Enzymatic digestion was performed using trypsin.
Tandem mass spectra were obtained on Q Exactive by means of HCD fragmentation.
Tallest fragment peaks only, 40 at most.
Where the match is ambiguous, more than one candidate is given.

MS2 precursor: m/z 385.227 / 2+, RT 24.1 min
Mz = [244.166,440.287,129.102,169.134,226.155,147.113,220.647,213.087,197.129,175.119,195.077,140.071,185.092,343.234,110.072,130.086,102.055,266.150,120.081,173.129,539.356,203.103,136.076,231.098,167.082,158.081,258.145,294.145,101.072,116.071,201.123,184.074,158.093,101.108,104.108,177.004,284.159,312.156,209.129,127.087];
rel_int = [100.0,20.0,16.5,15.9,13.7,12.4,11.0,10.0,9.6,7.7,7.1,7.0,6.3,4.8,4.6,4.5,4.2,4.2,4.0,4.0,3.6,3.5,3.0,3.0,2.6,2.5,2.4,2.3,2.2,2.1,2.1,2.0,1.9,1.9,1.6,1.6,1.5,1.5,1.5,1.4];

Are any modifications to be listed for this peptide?
No reportable modification.

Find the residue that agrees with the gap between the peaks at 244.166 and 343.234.
The distance between the peaks is 99.068, which fits the residue mass of valine (V), 99.068.

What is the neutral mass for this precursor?
768.439 Da; that is (m/z − 1.00728) times 2.

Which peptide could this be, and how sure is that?
ETVPVPK - near certain, 99%

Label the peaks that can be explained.
101.108 is imm. K; 102.055 is a1; 129.102 is y1-H2O; 130.086 is y1-NH3; 147.113 is y1; 169.134 is int. VP-CO; 173.129 is int. TV-CO; 197.129 is int. VP; 201.123 is int. TV; 203.103 is a2; 213.087 is b2-H2O; 220.647 is y4^2+; 226.155 is y2-H2O; 231.098 is b2; 244.166 is y2; 312.156 is b3-H2O; 343.234 is y3; 440.287 is y4; 539.356 is y5

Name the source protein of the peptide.
phosphoenolpyruvate carboxykinase (GTP) (A0A1I8H928), residues 339 to 345; number of other genes with the same peptide: 3.

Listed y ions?
y1, y2, y3, y4 and y5.

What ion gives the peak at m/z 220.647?
m/z 220.647 = y4^2+; the last 4 residues (PVPK), charge 2+.